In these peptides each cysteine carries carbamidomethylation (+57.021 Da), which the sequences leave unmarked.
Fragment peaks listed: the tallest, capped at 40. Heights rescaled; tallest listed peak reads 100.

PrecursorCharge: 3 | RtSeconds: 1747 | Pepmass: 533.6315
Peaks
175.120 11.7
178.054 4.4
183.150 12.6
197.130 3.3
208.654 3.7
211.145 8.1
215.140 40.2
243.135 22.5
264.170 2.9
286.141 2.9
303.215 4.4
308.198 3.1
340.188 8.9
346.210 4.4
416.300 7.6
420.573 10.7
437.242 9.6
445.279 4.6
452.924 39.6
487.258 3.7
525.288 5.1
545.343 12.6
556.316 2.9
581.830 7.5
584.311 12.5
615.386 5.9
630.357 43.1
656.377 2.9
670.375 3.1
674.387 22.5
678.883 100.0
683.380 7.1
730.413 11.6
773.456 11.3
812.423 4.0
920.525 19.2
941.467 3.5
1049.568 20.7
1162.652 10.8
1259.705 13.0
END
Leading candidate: IEPPLEFVEELKR, firm
Elemental formula: C74H119N17O22
Matched intensity: 91%
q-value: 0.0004
Protein match: Aminotransferase (aspAT, Q1PV12)
Position in protein: 44-56
Organism: Kuenenia stuttgartiensis
Order not shown by the fragments: I1-E2
Peak assignments: 175.12 y1 +R, 303.22 y2 +K, 416.30 y3 +L, 208.65 y3(2+), 545.34 y4 +E, 674.39 y5 +E, 773.46 y6 +V, 920.53 y7 +F, 1049.57 y8 +E, 525.29 y8(2+), 1162.65 y9 +L, 581.83 y9(2+), 1259.71 y10 +P, 630.36 y10(2+), 420.57 y10(3+), 678.88 y11(2+) +P, 452.92 y11(3+), 243.14 b2 +IE, 340.19 b3 +P, 437.24 b4 +P, 264.17 y4-18(2+), 656.38 y5-18, 670.38 y11-17(2+), 215.14 a2, 183.15 PL-28 internal, 211.15 PL internal, 308.20 PPL internal, 487.26 PLEF internal, 584.31 PPLEF internal, 683.38 PPLEFV internal

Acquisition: Taxon: Candidatus Kuenenia stuttgartensis. Recorded for this sample: run type: fraction series; strain: CSTR1; material: cell extract; extract: size exclusion fraction F18 (0.5 mL); fraction: F18. Enzymatic digestion was performed using trypsin. The instrument was Orbitrap Fusion, and the fragmentation method was HCD.